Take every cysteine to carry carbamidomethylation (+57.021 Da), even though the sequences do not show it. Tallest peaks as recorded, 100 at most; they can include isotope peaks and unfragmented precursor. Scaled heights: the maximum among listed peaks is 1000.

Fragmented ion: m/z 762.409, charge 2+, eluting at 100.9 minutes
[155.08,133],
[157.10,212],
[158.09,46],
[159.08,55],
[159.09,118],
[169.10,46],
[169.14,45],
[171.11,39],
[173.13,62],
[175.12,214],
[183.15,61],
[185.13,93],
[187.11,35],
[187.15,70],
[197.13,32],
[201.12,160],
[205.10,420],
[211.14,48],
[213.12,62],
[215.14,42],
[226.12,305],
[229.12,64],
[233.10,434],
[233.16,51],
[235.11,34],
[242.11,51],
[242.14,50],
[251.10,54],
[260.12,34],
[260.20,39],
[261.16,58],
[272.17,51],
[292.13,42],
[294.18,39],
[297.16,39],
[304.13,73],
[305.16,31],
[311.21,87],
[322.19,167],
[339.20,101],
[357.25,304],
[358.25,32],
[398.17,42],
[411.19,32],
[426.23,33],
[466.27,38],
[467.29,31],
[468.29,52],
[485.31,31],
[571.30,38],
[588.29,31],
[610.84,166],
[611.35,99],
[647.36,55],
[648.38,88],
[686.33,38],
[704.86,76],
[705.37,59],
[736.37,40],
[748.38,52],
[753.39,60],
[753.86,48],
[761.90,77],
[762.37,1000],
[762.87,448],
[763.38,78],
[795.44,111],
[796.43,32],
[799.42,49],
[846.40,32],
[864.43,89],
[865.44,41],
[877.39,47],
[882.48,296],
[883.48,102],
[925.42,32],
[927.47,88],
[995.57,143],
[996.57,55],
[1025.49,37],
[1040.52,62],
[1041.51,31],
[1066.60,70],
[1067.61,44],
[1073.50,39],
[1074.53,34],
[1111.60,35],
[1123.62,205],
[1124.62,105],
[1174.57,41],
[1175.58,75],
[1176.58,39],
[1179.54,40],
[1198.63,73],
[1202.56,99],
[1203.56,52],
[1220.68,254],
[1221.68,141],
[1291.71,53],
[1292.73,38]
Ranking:
- TMAPGALSFYQPLK: highly likely, 90%
Modifications: none
Matched intensity: 40%
Bonds covered: 10 of 13
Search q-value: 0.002
Measured neutral mass: 1522.803 Da
Termini: one end was not made by the enzyme
Fragment assignments: b2 233.10, a2 205.10, int. APG 226.12, y3 357.25, y7 882.48, y11 1220.68, y10 1123.62, y11²⁺ 610.84, y8 995.57, y11 iso1 1221.68, y6 795.44, y10 iso1 1124.62, y7 iso1 883.48, int. QPL 339.20, y11²⁺ iso1 611.35, y5 648.38, b3 304.13, y9 1066.60, precursor-H2O²⁺ 753.39, y8 iso1 996.57, y12 1291.71, y4-NH3 468.29, y9 iso1 1067.61, int. APGA 297.16, y2 260.20, y3 iso1 358.25

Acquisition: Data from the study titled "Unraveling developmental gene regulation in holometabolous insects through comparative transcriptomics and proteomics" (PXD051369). This sample is of Bombyx mori origin. Recorded for this sample: material: whole animal; time: egg, freshly laid (white); stage: egg. The proteins were cleaved with trypsin. Mass spectrometer: Orbitrap Exploris 480. Fragmentation method: HCD.